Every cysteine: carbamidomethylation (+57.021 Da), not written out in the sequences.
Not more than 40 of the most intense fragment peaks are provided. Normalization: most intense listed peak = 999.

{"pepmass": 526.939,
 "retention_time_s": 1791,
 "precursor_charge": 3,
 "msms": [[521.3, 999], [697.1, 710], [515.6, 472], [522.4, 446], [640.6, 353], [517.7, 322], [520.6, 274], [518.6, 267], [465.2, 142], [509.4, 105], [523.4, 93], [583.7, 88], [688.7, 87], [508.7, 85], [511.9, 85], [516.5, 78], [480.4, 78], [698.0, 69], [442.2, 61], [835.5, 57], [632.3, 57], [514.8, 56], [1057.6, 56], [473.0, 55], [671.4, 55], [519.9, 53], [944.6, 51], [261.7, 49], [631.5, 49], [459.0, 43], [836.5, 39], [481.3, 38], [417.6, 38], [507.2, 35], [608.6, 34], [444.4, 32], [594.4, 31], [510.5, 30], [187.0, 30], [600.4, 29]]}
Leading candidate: GEINTEHYLPIHR (98%)
Bond coverage: 6 of 12
Residues the ladder does not order: G1-E2, E6-Y8, P10-R13
Matched peaks: y4 2+ = 261.7, y9 2+ = 583.7, y10 2+ = 640.6, y11 2+ = 697.1, y11 3+ = 465.2, b2 = 187.0, b5 = 515.6, b8 = 944.6, b8 2+ = 473.0, b9 = 1057.6, y10-H2O 2+ = 631.5, b9-H2O 2+ = 520.6, p-H2O 3+ = 521.3, b5 M+1 = 516.5

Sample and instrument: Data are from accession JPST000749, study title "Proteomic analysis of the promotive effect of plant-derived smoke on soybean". The study uses proteomics to examine how plant-derived smoke promotes the growth of soybean. Conditions of this sample: organism: Glycine max (soybean). The sample was digested using trypsin. Recorded on LTQ Orbitrap. Fragments were measured at unit resolution, so match them within 0.5 m/z.